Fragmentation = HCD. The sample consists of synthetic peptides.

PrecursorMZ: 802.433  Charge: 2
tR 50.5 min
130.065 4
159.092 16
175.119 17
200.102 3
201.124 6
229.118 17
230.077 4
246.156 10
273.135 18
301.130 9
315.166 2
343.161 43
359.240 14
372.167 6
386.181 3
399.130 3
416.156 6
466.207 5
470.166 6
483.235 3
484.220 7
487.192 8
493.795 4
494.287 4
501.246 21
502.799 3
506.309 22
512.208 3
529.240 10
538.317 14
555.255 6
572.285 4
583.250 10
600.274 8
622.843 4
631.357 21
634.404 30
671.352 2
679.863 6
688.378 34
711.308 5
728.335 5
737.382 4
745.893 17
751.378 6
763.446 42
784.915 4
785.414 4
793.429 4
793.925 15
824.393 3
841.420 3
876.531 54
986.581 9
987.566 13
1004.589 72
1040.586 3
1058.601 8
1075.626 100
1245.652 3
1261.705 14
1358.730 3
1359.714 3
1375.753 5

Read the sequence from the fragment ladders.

The precursor ion (m/z 802.433, charge 2+) has a neutral mass of 1602.851 Da.

y series read C-terminus first; origin at water plus a proton (19.018):
y1 175.119: +156.101 = R
y2 246.156: +71.037 = A
y3 359.240: +113.084 = L/I
y4 506.309: +147.069 = F
y5 634.404: +128.095 = K
y6 763.446: +129.042 = E
y7 876.531: +113.085 = L/I
y8 1004.589: +128.058 = Q
y9 1075.626: +71.037 = A
y10 1261.705: +186.079 = W
y11 1375.753: +114.048 = N
What is left from the last y ion to MH+: 228.11 = a gap that could be D + L/I, or E + V, or M + P, or N + N

Starting from a proton (1.007), the b series reads from the N-terminus:
b2 229.118: +228.111 = a gap that could be D + L/I, or E + V, or M + P
b3 343.161: +114.043 = N
b4 529.240: +186.079 = W
b5 600.274: +71.034 = A
b6 728.335: +128.061 = Q
b7 841.420: +113.085 = L/I

Sequence with mass gaps: <228.111>NWAQLEKFLAR. Any L could be I.

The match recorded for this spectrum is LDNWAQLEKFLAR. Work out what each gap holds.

228.111 Da is LD, whose residues add up to 228.111.
Its calculated mass is 1602.852 Da, and the precursor gives 1602.851.

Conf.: confident, 99%
Identified fragments: 1075.626 = y9 | 1004.589 = y8 | 876.531 = y7 | 343.161 = b3 | 763.446 = y6 | 688.378 = y11(2+) | 634.404 = y5 | 506.309 = y4 | 631.357 = y10(2+) | 501.246 = a4 | 273.135 = internal NW-28 | 745.893 = y12(2+) | 175.119 = y1 | 229.118 = b2 | 159.092 = imm(W) | 793.925 = precursor-17(2+) | 538.317 = y9(2+) | 1261.705 = y10 | 359.240 = y3 | 987.566 = y8-17 | 246.156 = y2 | 583.250 = b5-17 | 529.240 = b4 | 301.130 = internal NW | 986.581 = y8-18 | 487.192 = internal DNWA | 600.274 = b5 | 1058.601 = y9-17 | 679.863 = b11(2+) | 372.167 = internal NWA | 416.156 = internal DNW | 201.124 = a2 | 711.308 = b6-17 | 1375.753 = y11 | 728.335 = b6 | 622.843 = y10-17(2+) | 494.287 = y8-17(2+) | 230.077 = internal DN | 793.429 = precursor-18(2+) | 572.285 = a5 | 737.382 = y12-17(2+) | 493.795 = y8-18(2+) | 386.181 = internal WAQ | 502.799 = y8(2+) | 200.102 = internal AQ | 824.393 = b7-17 | 841.420 = b7 | 315.166 = a3 | 671.352 = b11-17(2+)